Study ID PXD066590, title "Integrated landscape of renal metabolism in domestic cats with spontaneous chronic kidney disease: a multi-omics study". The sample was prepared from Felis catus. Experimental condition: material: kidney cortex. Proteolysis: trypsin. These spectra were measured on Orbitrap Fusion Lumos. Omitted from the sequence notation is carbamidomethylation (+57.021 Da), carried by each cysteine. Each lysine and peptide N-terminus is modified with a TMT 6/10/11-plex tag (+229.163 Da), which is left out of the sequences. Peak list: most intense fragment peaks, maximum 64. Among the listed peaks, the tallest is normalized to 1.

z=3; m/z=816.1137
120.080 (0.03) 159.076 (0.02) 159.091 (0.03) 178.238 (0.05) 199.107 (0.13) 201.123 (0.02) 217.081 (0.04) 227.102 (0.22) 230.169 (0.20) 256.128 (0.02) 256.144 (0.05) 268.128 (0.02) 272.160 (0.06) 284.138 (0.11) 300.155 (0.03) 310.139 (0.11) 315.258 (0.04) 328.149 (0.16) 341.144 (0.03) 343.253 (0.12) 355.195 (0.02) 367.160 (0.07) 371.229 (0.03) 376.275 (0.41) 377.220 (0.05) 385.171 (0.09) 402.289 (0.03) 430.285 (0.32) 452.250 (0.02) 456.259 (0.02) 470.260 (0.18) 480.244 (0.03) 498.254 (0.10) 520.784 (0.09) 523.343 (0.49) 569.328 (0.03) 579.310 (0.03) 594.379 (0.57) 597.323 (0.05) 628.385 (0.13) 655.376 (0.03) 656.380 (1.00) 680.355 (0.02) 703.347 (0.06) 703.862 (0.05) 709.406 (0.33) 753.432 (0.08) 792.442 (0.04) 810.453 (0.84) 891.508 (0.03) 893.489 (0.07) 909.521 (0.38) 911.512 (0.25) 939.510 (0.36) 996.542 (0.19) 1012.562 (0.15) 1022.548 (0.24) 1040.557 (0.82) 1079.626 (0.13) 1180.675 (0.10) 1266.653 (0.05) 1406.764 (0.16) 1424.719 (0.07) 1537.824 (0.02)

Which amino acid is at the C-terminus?
K, that is, lysine.

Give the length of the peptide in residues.
The peptide is 18 residues long.

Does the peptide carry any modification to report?
No modification to report.

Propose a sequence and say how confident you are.
1) LSPEPWTPETGLVTDAFK (prob. 0.99)

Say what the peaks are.
120.080 is imm(F), 159.076 is internal-TG, 159.091 is imm(W), 199.107 is internal-TP, 201.123 is internal-VT, 217.081 is internal-TD, 227.102 is internal-PE, 230.169 is tag ion, 256.144 is internal-PW-CO, 272.160 is internal-TGL, 284.138 is internal-PW, 310.139 is internal-TPE-H2O, 315.258 is a1, 328.149 is internal-TPE, 343.253 is b1, 371.229 is internal-TGLV, 376.275 is y1, 385.171 is internal-PETG, 402.289 is a2, 430.285 is b2, 498.254 is internal-PETGL, 523.343 is y2, 594.379 is y3, 597.323 is internal-PETGLV, 628.385 is a4, 656.380 is b4, 709.406 is y4, 753.432 is b5, 792.442 is y5-H2O, 810.453 is y5, 891.508 is y6-H2O, 909.521 is y6, 911.512 is a6, 939.510 is b6, 1012.562 is a7, 1022.548 is b7-H2O, 1040.557 is b7, 1079.626 is y8, 1180.675 is y9, 1266.653 is b9, 1406.764 is y11, 1424.719 is b11

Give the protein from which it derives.
long-chain-fatty-acid--CoA ligase (ACSL4, A0ABI7XE63), residues 673 to 690 (shared; other genes: 1).

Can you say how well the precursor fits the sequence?
Referenced to the computed m/z of 816.1139, the error is -0.2 ppm.

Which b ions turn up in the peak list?
b1, b2, b4, b5, b6, b7, b9 and b11.

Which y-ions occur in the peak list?
y1, y2, y3, y4, y5, y6, y8, y9 and y11.